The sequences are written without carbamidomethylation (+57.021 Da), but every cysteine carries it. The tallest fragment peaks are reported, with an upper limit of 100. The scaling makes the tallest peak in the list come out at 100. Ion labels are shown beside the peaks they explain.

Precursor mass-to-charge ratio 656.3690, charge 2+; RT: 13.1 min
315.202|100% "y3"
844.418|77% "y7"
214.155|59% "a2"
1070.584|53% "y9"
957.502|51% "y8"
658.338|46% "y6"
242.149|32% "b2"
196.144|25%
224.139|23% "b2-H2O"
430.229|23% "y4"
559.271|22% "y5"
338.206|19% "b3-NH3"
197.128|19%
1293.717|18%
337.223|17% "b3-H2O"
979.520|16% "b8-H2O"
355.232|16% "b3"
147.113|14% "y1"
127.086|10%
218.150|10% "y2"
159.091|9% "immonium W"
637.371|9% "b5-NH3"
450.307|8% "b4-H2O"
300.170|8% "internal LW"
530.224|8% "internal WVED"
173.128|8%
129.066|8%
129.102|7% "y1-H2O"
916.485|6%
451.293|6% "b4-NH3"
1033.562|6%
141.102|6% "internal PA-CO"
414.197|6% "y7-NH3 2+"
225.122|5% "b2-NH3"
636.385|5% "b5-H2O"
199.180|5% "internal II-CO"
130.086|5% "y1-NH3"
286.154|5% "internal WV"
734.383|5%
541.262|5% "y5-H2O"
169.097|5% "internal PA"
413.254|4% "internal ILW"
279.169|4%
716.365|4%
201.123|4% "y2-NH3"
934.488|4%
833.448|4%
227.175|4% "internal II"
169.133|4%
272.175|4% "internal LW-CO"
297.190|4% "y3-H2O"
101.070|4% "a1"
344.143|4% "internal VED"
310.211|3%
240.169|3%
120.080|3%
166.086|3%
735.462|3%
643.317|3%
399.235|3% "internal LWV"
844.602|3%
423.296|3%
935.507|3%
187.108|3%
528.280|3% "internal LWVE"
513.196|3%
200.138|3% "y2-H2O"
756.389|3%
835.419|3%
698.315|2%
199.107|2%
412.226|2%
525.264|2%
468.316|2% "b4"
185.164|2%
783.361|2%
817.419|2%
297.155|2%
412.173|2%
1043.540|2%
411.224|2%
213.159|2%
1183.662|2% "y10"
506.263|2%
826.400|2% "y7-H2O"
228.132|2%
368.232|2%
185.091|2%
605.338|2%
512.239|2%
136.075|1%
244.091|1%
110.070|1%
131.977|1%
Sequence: QIILWVEDPAK
How sure: 99%
Residues the ladder does not order: none

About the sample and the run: Digestion protease: trypsin. The instrument used was Orbitrap Fusion Lumos.